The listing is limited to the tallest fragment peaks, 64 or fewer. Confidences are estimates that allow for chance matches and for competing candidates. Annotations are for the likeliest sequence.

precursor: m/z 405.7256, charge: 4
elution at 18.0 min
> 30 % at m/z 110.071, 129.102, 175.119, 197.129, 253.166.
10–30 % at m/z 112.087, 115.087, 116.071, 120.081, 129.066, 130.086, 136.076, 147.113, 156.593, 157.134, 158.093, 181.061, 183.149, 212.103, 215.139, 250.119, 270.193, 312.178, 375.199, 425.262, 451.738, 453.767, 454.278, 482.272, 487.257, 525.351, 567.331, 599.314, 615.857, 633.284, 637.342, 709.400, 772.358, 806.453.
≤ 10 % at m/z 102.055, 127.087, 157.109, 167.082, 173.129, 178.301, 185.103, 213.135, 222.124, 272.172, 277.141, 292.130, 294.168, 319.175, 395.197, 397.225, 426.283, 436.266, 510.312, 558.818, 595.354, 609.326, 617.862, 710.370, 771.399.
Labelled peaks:
110.071	H immonium
112.087	R-NH3 immonium
156.593	y2²⁺
157.109	y1-H2O
158.093	y1-NH3
175.119	y1
213.135	y3²⁺
294.168	y2-H2O
312.178	y2
319.175	y5²⁺
397.225	y6²⁺
425.262	y3
453.767	y7²⁺
482.272	internal LRPD
510.312	y8²⁺
558.818	y9-NH3²⁺
567.331	y9²⁺
615.857	y10²⁺
637.342	y5
Hits:
* NM(ox)KPNLLRPDLHR (confidence 0.95)
Mods: oxidation on M2 | Theoretical neutral mass: 1618.8726 Da | Mass error: +0.4 ppm | Bonds covered: 9 of 12 | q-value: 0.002 | From protein: SMB domain-containing protein (O3P69_007356, A0AAW0V3Y8) | Position in protein: 273-285 | Taxon: Scylla paramamosain | Peptide ends: one end was not made by the enzyme

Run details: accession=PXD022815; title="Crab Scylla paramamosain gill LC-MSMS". Sample source (organism): Scylla paramamosain. Proteolytic enzyme: trypsin. Instrument: Orbitrap Fusion Lumos (fragmentation by HCD).